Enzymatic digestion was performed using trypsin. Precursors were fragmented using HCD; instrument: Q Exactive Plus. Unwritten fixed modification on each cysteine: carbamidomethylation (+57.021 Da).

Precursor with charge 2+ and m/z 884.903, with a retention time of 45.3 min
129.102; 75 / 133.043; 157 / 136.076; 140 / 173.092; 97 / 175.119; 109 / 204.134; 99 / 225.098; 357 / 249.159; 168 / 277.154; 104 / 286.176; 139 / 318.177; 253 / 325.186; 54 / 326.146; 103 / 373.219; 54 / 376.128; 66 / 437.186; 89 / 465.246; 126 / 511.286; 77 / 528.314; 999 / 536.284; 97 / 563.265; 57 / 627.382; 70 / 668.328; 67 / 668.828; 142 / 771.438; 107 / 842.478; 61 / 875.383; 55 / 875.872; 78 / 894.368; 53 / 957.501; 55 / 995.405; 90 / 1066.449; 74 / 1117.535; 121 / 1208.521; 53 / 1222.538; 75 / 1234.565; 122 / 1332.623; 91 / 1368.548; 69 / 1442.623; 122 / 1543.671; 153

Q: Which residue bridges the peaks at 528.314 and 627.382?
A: That is a gap of 99.068, so it matches valine (V) (residue mass 99.068).

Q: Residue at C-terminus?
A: K = lysine.

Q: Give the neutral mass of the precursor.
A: First m/z − 1.00728, then × 2: 1767.791 Da.

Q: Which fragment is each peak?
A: [(204.13, "y2 +GK"), (318.18, "y3 +N"), (528.31, "y5 +PI"), (627.38, "y6 +V"), (771.44, "y8 +GS"), (842.48, "y9 +A"), (957.50, "y10 +D"), (1117.54, "y11 +C"), (1332.62, "y13 +SQ"), (277.15, "b2 +LY"), (437.19, "b3 +C"), (129.10, "y1-H2O"), (511.29, "y5-NH3"), (249.16, "a2"), (325.19, "internal PIN"), (376.13, "internal CSQ"), (133.04, "immonium C(cam)"), (136.08, "immonium Y")]

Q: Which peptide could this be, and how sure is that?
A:
#1 LYCSQCDAGSVPINGK [0.99]

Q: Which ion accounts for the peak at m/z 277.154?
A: m/z 277.154 represents b2, namely the first 2 residues (LY), charge 1+.

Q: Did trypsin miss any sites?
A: None present.

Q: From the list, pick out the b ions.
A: b2 and b3.